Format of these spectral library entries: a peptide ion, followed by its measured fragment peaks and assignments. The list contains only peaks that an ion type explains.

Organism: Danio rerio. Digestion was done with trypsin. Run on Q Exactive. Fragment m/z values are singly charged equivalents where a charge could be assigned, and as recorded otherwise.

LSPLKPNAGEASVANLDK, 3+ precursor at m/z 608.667
[
102.06  96 (immonium E)
129.10  999 (y1-H2O)
130.09  85 (y1-NH3)
147.11  221 (y1)
173.13  827 (a2)
183.15  378 (internal-PL-CO)
186.09  79 (internal-NA)
187.07  83 (internal-GE)
201.09  103 (internal-EA)
201.12  533 (b2)
211.14  260 (internal-PL)
212.10  96 (internal-PN)
229.12  70 (internal-LD)
242.19  120 (internal-LK)
262.14  190 (y2)
283.14  103 (internal-PNA)
339.24  206 (internal-PLK)
375.22  134 (y3)
469.20  78 (internal-PNAGE)
489.26  172 (y4)
560.30  567 (y5)
621.37  65 (internal-PLKPNA)
659.37  296 (y6)
746.40  461 (y7)
817.44  309 (y8)
946.48  97 (y9)
1003.50  146 (y10)
1285.64  852 (y13)
1413.73  428 (y14)
1623.87  892 (y16)
]
Confidence: firm